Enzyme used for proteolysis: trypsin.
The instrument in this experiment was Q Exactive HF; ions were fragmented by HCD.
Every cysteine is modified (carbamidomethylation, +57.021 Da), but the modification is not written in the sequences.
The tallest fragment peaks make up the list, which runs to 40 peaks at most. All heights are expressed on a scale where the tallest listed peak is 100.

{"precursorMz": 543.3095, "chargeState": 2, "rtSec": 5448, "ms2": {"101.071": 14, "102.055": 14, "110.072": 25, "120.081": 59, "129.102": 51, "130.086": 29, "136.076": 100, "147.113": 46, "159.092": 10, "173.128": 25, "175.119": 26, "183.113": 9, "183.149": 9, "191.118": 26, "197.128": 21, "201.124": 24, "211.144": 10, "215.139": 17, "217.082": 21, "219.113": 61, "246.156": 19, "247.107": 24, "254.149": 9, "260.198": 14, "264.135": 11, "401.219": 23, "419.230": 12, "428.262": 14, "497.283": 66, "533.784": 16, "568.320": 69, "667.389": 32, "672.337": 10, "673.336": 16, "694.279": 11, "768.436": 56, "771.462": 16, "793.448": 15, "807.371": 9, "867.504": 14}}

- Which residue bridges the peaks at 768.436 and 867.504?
  The match is valine (V): gap 99.068, residue mass 99.068.

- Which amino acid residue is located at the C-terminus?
  The residue is arginine (R).

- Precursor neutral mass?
  It is 1084.604 Da, since (m/z − 1.00728) × 2 gives that value.

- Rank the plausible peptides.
  - FAVTVAPPGAR	near certain

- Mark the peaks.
    120.081 imm. F
  173.128 internal VT-CO
  175.119 y1+
  183.113 internal VT-H2O
  191.118 a2+
  201.124 internal VT
  219.113 b2+
  246.156 y2+
  401.219 b4-H2O+
  419.230 b4+
  497.283 y5+
  568.320 y6+
  667.389 y7+
  768.436 y8+
  867.504 y9+

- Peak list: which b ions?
  b2 and b4.

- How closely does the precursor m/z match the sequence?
  The m/z calculates to 543.3087, so the error is +1.4 ppm.

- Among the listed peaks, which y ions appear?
  y1, y2, y5, y6, y7, y8 and y9.

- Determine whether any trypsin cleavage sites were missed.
  No site was missed.